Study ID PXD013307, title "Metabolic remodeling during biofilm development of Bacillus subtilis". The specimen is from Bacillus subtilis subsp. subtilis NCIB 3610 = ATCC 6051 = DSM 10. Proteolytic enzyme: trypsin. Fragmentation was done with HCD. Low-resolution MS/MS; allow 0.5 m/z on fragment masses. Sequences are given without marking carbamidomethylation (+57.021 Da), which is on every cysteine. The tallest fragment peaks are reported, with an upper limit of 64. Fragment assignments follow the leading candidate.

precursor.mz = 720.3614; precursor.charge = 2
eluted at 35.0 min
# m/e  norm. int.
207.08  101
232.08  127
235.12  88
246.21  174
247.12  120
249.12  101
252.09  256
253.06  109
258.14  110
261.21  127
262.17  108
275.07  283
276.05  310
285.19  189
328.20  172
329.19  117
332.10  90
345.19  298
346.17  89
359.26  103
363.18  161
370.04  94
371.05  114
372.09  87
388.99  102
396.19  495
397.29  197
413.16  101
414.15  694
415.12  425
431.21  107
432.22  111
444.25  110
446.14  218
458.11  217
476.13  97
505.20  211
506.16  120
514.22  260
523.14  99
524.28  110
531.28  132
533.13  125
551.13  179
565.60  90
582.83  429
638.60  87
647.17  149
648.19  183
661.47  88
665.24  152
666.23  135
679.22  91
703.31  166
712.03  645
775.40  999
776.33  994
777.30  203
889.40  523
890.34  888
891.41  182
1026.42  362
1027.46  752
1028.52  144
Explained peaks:
mz,ion
232.08,y2
249.12,a2
345.19,y3
396.19,b3-H2O
414.15,b3
444.25,y4
514.22,y5-NH3 or y9(2+)
523.14,a4
531.28,y5
533.13,b4-H2O
551.13,b4
647.17,b5-H2O
648.19,b5-NH3
665.24,b5
775.40,y7
889.40,y8
1026.42,y9
Interpretation: EFHHNPFSVLGR (confidence 0.99)
Mods: none
Chemical formula: C66H94N20O17
Calculated mass: 1438.7106 Da
Precursor mass error: -1.6 ppm
Bond coverage: 7 of 11
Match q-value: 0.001
Protein match: Polyketide biosynthesis cytochrome P450 PksS (pksS, O31785)
Residues: 12-23
Protein's organism: Bacillus subtilis
Observed mass: 1438.708 Da